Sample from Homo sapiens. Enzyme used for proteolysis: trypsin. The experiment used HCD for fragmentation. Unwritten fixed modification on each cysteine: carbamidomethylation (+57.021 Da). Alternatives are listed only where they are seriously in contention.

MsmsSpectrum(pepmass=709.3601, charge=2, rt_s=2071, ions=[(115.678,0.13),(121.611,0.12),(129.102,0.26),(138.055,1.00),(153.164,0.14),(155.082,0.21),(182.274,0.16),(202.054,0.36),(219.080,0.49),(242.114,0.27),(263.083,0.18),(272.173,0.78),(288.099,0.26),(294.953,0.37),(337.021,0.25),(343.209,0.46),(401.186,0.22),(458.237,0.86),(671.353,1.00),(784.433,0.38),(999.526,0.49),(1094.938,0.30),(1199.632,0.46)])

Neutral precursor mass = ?
The value is 1416.706 Da, the product of (m/z − 1.00728) and 2.

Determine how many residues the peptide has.
13 residues long.

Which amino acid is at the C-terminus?
R, that is, arginine.

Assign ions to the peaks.
272.173 -> y2+ +PR, 343.209 -> y3+ +A, 458.237 -> y4+ +D, 671.353 -> y6+ +NV, 784.433 -> y7+ +L, 999.526 -> y9+ +NT, 1199.632 -> y11+ +SL, 219.080 -> b2+ +AM(ox), 155.082 -> b2-CH4SO+, 242.114 -> b3-CH4SO+, 288.099 -> b3-H2O+, 401.186 -> b4-H2O+

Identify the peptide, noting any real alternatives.
AM(ox)SLNTLNVDAPR (confidence 99%)

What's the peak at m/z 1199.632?
m/z 1199.632 = y11+; the last 11 residues (SLNTLNVDAPR), charge 1+.

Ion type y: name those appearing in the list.
y2, y3, y4, y6, y7, y9 and y11.

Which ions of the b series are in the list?
b2.

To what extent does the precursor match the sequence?
Theoretical m/z 709.3588; mass error +1.8 ppm.